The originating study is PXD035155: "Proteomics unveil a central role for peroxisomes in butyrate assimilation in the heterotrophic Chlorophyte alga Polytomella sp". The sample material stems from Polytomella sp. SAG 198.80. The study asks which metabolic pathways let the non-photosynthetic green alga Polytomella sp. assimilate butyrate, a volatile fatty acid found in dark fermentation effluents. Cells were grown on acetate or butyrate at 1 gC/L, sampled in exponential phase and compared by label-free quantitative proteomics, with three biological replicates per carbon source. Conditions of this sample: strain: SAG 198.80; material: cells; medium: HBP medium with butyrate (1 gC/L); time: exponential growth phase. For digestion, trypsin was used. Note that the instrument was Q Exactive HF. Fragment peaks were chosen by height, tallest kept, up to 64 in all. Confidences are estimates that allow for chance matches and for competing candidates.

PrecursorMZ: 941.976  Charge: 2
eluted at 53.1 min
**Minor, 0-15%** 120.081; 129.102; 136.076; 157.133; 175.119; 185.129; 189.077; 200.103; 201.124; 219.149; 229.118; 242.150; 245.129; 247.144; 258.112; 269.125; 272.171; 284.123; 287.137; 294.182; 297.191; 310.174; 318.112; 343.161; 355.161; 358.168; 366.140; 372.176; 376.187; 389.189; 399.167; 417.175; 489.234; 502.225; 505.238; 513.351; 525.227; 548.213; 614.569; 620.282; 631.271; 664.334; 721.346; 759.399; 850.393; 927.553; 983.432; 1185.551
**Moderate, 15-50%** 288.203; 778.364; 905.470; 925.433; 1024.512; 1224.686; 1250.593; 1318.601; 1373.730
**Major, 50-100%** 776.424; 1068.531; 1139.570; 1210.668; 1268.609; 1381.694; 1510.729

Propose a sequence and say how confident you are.
AIGMELEAYEPYLDLR
Confidence: 90%

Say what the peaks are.
136.076	Y immonium
157.133	a2
175.119	y1
185.129	b2
201.124	int. LD-CO
229.118	int. LD
242.150	b3
288.203	y2
318.112	int. GME
372.176	int. ELE
489.234	int. PYLD
502.225	b5
759.399	y6-NH3
776.424	y6
905.470	y7
1068.531	y8
1139.570	y9
1250.593	y10-H2O
1268.609	y10
1381.694	y11
1510.729	y12
Probably mixed in: SEISDNTIYLPTLYPADSVLDIKPR [z=3] - y2 272.171, y4 513.351, y8 927.553, y11 1210.668, y12 1373.730